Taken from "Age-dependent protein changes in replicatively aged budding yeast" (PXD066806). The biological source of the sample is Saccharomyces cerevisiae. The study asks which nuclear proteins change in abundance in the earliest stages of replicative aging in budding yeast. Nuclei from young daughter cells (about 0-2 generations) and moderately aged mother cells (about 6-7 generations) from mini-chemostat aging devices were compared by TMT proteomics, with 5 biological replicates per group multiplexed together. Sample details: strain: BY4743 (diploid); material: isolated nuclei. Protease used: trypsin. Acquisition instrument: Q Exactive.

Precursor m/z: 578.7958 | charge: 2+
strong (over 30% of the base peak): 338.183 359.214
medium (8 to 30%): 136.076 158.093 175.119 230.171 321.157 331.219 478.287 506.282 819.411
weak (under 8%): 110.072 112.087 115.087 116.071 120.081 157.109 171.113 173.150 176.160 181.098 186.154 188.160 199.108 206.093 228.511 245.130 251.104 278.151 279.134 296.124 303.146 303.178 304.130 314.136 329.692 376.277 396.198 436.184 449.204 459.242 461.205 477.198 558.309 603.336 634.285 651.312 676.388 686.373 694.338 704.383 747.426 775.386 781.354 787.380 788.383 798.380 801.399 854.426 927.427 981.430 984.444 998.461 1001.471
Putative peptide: [TMT6plex]-EFPTDYR
Estimated confidence: confident
Mods: a TMT 6/10/11-plex tag on the N-terminus; Precursor mass error: +0.6 ppm; Share of listed intensity explained: 82%; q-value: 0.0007; Protein match: Acyl-CoA desaturase 1 (OLE1, P21147); Measured neutral mass: 1155.577 Da; Order taken from the database: none
What each peak is:
y1 +R	175.12
y2 +Y	338.18
y5 +PTD	651.31
y6 +F	798.38
b1 +[TMT6plex]-E	359.21
b2 +F	506.28
b3 +P	603.34
b4 +T	704.38
b5 +D	819.41
y1-H2O	157.11
y1-NH3	158.09
y2-NH3	321.16
y3-NH3	436.18
y5-NH3	634.29
y6-NH3	781.35
b4-H2O	686.37
b5-H2O	801.40
a1	331.22
a2	478.29
a4	676.39
internal PT-CO	171.11
internal PT-H2O	181.10
internal PT	199.11
internal FP	245.13
internal PTD-H2O	296.12
internal PTD	314.14
internal FPTD	461.21
internal PTDY	477.20
immonium R-NH3	112.09
immonium F	120.08
immonium Y	136.08
tag ion	230.17